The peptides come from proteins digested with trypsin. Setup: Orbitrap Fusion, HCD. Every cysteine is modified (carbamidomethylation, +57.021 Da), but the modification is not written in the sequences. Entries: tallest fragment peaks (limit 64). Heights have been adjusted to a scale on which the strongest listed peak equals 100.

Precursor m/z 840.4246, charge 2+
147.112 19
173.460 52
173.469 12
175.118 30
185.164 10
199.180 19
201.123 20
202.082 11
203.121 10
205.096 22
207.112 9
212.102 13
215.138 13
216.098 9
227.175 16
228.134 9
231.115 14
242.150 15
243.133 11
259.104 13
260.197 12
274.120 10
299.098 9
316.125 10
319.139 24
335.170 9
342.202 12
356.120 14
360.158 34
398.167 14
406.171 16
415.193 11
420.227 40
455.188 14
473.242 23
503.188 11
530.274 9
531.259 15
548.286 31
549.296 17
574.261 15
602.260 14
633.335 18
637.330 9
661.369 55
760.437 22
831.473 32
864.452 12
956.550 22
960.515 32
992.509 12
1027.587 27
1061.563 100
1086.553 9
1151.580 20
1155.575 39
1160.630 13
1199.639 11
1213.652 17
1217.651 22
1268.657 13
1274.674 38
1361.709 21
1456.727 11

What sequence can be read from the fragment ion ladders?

In neutral form, the 2+ precursor at m/z 840.4246 has a mass of 1678.835 Da.

y series read C-terminus first; origin at water plus a proton (19.018):
y1 147.112: +128.094 = K
y2 260.197: +113.085 = L/I
y3 420.227: +160.030 = C(+57.02)
y4 548.286: +128.059 = Q
y5 661.369: +113.083 = L/I
y6 760.437: +99.068 = V
y7 831.473: +71.036 = A
y8 960.515: +129.042 = E
y9 1061.563: +101.048 = T
y10 1160.630: +99.067 = V
y11 1217.651: +57.021 = G
y12 1274.674: +57.023 = G
y13 1361.709: +87.035 = S
Going from the last y ion to the whole peptide (MH+): 318.13 = a gap, not read here

b ladder from the N-terminus, baseline proton = 1.007:
b2 205.096: +204.089 = possibly F + G (order not shown)
b3 319.139: +114.043 = N
b4 406.171: +87.032 = S

Combined: <gap 204.089>NSGGVTEAVLQCLK. These steps give only the mass of each gap. L = Leu or Ile.

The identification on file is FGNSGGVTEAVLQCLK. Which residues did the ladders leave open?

204.089 Da is FG, whose residues add up to 204.090.
Calculated mass 1678.835 Da; observed 1678.835 Da.

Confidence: almost certain
Fragment ions:
147.11,y1
201.12,int. VT
202.08,int. NS
205.10,b2
242.15,int. LQ
259.10,int. GNS
260.20,y2
274.12,int. CL
316.13,int. GNSG
319.14,b3
406.17,b4
420.23,y3
503.19,b6-NH3
530.27,y4-H2O
531.26,y4-NH3
548.29,y4
602.26,b7-NH3
661.37,y5
760.44,y6
831.47,y7
960.52,y8
1061.56,y9
1160.63,y10
1199.64,y11-H2O
1217.65,y11
1274.67,y12
1361.71,y13